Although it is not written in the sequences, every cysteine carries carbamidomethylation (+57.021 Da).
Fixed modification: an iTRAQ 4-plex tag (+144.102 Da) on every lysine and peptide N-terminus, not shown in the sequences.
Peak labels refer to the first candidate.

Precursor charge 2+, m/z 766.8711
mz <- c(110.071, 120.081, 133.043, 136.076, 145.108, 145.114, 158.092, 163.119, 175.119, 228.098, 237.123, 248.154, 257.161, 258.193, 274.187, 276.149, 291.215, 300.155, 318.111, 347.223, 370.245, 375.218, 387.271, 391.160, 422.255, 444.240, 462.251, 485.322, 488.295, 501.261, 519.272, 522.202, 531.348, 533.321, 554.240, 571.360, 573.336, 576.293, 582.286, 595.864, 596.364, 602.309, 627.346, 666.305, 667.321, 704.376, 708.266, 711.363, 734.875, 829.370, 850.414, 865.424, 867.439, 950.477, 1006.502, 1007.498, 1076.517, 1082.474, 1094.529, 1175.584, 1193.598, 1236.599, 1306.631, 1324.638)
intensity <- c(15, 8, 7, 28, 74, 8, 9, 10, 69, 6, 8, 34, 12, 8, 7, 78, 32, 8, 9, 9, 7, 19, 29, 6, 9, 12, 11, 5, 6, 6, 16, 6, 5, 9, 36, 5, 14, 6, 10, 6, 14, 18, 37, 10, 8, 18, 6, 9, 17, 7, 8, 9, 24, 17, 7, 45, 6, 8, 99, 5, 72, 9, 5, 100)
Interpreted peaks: y1 at 175.119, y2 at 274.187, y3 at 387.271, y5 at 573.336, y6 at 704.376, y7 at 867.439, b1 at 276.149, b2 at 375.218, b3 at 462.251, b4 at 519.272, b5 at 666.305, b6 at 829.370, y1-NH3 at 158.092, y2-NH3 at 257.161, y3-NH3 at 370.245, y7-NH3 at 850.414, y8-CH4SO at 950.477, y9-CH4SO at 1007.498, y10-CH4SO at 1094.529, y11-CH4SO at 1193.598, b3-H2O at 444.240, b4-H2O at 501.261, b5-CH4SO at 602.309, b9-CH4SO at 1082.474, a1 at 248.154, a2 at 347.223, p-CH4SO^2 at 734.875, internal GEL at 300.155, internal MGE at 318.111, imm. Y at 136.076, cleaved tag at 145.108
Leading candidate: MVSGM[Oxidation]YMGELVR, probability 99%
Theoretical neutral mass: 1531.7319 Da; Matched intensity: 65%; Backbone bonds with an ion: 10 of 11; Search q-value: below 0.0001; Protein match: Hexokinase-1 (Hk1, P17710); Order taken from the database: G8-E9

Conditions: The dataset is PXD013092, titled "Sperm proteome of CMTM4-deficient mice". Taxon: Mus musculus. Sample conditions: material: sperm; itraq mix: Cmtm4 knockout and wild type. Enzyme: trypsin. Spectra were acquired on Q Exactive.